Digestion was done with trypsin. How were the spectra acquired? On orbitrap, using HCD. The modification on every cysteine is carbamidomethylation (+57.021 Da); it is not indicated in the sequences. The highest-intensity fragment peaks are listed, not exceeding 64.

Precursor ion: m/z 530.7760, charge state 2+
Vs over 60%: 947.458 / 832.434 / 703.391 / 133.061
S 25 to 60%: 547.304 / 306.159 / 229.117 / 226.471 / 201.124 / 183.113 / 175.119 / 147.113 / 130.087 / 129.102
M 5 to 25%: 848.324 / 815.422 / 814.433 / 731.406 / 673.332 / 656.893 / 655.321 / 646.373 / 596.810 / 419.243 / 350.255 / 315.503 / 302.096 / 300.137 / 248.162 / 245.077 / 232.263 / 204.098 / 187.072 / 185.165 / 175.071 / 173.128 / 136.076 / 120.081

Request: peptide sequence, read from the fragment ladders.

Precursor neutral mass is 1059.537 Da (m/z 530.7760, charge state 2+).

y ladder as read from the C-terminus, with water plus a proton (19.018) as the base:
y1 175.119: +156.101 = R
y2 306.159: +131.040 = M
y3 419.243: +113.084 = L/I
y4 547.304: +128.061 = Q
y5 646.373: +99.069 = V
y6 703.391: +57.018 = G
y7 832.434: +129.043 = E
y8 947.458: +115.024 = D
Whole peptide (MH+) minus the last y ion: 113.09 = L/I

Peptide: LDEGVQIMR | calculated mass: 1059.538 Da. Telling L from I takes more than these masses.

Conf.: 0.99
Marked peaks: y1+ at 175.119, internal-EG at 187.072, a2+ at 201.124, b2+ at 229.117, internal-DE at 245.077, internal-DEG at 302.096, y2+ at 306.159, y3+ at 419.243, y4+ at 547.304, y5+ at 646.373, y6+ at 703.391, y7+ at 832.434, y8+ at 947.458